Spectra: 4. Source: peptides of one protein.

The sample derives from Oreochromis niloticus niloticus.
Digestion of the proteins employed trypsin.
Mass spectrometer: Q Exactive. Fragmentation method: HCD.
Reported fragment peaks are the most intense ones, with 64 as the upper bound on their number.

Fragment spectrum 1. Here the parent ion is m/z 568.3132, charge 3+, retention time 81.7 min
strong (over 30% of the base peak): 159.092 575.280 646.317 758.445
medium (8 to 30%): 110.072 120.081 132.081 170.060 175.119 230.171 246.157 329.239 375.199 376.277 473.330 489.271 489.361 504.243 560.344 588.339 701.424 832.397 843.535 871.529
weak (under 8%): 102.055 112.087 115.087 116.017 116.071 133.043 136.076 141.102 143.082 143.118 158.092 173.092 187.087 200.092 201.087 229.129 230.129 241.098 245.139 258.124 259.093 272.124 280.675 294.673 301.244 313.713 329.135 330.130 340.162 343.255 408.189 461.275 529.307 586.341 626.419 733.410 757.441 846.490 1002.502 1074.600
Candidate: (+229.16)-VC(+57.02)VLGLWAAEEAR [0.99]
Ions assigned:
- imm. E, 102.055
- imm. R-NH3, 112.087
- int. AA-CO, 115.087
- imm. C(cam), 133.043
- int. AA, 143.082
- y1-NH3, 158.092
- imm. W, 159.092
- int. AE-CO, 173.092
- y1, 175.119
- int. AE, 201.087
- y2-NH3, 229.129
- int. WA-CO, 230.129
- intact tag, 230.171
- y2, 246.157
- int. WA, 258.124
- int. EE, 259.093
- int. AAE, 272.124
- a1, 301.244
- b1, 329.239
- int. AEE, 330.130
- y3, 375.199
- y7-NH3++, 408.189
- a2, 461.275
- b2, 489.271
- y4, 504.243
- a3, 560.344
- y5, 575.280
- b3, 588.339
- y6, 646.317
- b4, 701.424
- b5, 758.445
- y7, 832.397
- a6, 843.535
- b6, 871.529
- y9, 1002.502

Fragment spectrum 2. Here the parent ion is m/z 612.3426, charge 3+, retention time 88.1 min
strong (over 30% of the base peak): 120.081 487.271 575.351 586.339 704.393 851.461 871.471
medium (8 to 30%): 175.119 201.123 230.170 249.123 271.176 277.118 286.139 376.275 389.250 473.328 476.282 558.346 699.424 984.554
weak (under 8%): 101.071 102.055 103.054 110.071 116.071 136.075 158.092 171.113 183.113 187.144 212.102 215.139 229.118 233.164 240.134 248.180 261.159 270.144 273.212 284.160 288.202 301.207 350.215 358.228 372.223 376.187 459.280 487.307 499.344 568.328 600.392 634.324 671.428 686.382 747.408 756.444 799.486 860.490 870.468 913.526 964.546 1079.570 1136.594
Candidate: (+229.16)-AGEVLGDLFEVSTIR [0.99]
Ions assigned:
- imm. E, 102.055
- imm. F, 120.081
- y1-NH3, 158.092
- int. LG, 171.113
- y1, 175.119
- int. TI-CO, 187.144
- int. EV-CO, 201.123
- int. TI, 215.139
- int. EV, 229.118
- intact tag, 230.170
- int. LF-CO, 233.164
- int. FE-CO, 249.123
- int. LF, 261.159
- y2-NH3, 271.176
- a1, 273.212
- int. FE, 277.118
- int. GEV, 286.139
- y2, 288.202
- b1, 301.207
- b2, 358.228
- y3-NH3, 372.223
- int. DLF, 376.187
- y3, 389.250
- a3, 459.280
- y4, 476.282
- b3, 487.271
- a4, 558.346
- b4-H2O, 568.328
- y5, 575.351
- b4, 586.339
- a5, 671.428
- y6-H2O, 686.382
- b5, 699.424
- y6, 704.393
- b6, 756.444
- y7, 851.461
- b7, 871.471
- y8, 964.546
- b8, 984.554
- y9, 1079.570
- y10, 1136.594

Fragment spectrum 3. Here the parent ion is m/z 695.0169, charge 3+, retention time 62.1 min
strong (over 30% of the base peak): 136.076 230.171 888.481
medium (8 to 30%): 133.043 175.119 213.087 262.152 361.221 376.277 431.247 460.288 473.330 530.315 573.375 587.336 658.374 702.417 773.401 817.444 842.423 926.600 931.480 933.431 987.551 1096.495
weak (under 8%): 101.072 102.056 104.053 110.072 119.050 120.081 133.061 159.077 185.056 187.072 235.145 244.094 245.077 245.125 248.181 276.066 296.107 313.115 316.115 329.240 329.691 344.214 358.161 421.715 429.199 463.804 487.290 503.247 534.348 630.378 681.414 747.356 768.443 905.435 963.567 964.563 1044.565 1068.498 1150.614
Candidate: (+229.16)-NSVGADC(+57.02)YVADELVVSR [0.99]
Ions assigned:
- imm. E, 102.056
- imm. C(cam), 133.043
- imm. Y, 136.076
- int. AD-CO, 159.077
- y1, 175.119
- int. AD, 187.072
- intact tag, 230.171
- int. GAD, 244.094
- int. DE, 245.077
- y2-NH3, 245.125
- y2, 262.152
- int. DC(+57.02), 276.066
- int. ADE, 316.115
- b1, 344.214
- int. DEL, 358.161
- y3, 361.221
- int. ADEL, 429.199
- b2, 431.247
- y4, 460.288
- b3, 530.315
- y5, 573.375
- b4, 587.336
- a5, 630.378
- b5, 658.374
- y6, 702.417
- b6, 773.401
- y7, 817.444
- y8, 888.481
- a7, 905.435
- b7, 933.431
- y9, 987.551
- a8, 1068.498
- b8, 1096.495
- y10, 1150.614

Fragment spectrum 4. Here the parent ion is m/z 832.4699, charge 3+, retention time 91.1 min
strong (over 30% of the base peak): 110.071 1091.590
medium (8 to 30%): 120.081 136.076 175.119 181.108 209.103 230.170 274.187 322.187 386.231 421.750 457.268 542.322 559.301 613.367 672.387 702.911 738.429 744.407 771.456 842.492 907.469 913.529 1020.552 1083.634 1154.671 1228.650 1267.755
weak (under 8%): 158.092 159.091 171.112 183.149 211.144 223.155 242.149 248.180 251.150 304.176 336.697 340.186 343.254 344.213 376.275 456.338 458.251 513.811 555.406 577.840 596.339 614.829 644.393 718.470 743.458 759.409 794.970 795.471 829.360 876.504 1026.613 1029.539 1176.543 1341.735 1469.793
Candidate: (+229.16)-NNTLVAALGALHALYMPLEVR [0.99]
Ions assigned:
- imm. H, 110.071
- imm. Y, 136.076
- y1-NH3, 158.092
- int. VA, 171.112
- y1, 175.119
- int. HA-CO, 181.108
- int. PL-CO, 183.149
- int. HA, 209.103
- int. PL, 211.144
- int. LH-CO, 223.155
- intact tag, 230.170
- int. VAA, 242.149
- int. LH, 251.150
- y2, 274.187
- int. ALH, 322.187
- int. PLE, 340.186
- b1, 344.213
- b2, 458.251
- b3, 559.301
- y5-NH3, 596.339
- y5, 613.367
- y10++, 614.829
- a4, 644.393
- b4, 672.387
- b12++, 702.911
- b13++, 738.429
- a5, 743.458
- y6, 744.407
- b5, 771.456
- b14++, 794.970
- b14++ iso1, 795.471
- b6, 842.492
- b15++, 876.504
- y7, 907.469
- b7, 913.529
- y8, 1020.552
- b8, 1026.613
- b9, 1083.634
- y9, 1091.590
- b10, 1154.671
- y10, 1228.650
- b11, 1267.755
- y11, 1341.735
- y13, 1469.793

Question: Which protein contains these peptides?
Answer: Zgc:152830 (zgc:152830, I3KAK5).

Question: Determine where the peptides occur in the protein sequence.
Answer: NNTLVAALGALHALYMPLEVR (119-139), VCVLGLWAAEEAR (150-162), NSVGADCYVADELVVSR (320-336), AGEVLGDLFEVSTIR (412-426).

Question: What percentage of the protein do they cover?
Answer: They cover 66 of 516 residues (13%).